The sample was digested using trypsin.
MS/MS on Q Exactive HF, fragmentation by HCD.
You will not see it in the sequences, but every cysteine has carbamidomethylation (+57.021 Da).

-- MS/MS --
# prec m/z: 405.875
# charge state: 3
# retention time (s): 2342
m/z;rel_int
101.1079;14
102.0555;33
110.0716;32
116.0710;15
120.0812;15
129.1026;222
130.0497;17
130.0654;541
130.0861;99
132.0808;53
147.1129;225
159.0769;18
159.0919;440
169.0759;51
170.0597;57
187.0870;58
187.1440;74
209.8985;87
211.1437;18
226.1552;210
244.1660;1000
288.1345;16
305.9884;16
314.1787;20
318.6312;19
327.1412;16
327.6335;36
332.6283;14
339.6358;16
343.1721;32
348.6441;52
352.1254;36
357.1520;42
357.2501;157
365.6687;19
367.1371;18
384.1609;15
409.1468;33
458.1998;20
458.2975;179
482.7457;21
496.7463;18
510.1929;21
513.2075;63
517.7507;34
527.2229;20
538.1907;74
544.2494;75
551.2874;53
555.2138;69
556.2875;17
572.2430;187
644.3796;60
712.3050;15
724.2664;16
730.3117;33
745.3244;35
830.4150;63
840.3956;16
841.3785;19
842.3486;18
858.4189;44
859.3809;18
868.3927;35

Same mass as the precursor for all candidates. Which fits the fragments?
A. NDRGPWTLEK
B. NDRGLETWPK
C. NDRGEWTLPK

Candidate C.

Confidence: confident
Peak identities: y2+ at 244.1660, W immonium at 159.0919, y1+ at 147.1129, y1-H2O+ at 129.1026, y2-H2O+ at 226.1552, b5+ at 572.2430, y4+ at 458.2975, y3+ at 357.2501, y1-NH3+ at 130.0861, a5+ at 544.2494, b5-NH3+ at 555.2138, y5+ at 644.3796, y9++ at 551.2874, E immonium at 102.0555, RGE internal at 343.1721, y5-NH3++ at 314.1787, DRGE internal at 458.1998, LP internal at 211.1437, b7-NH3+ at 842.3486, WT internal at 288.1345, K immonium at 101.1079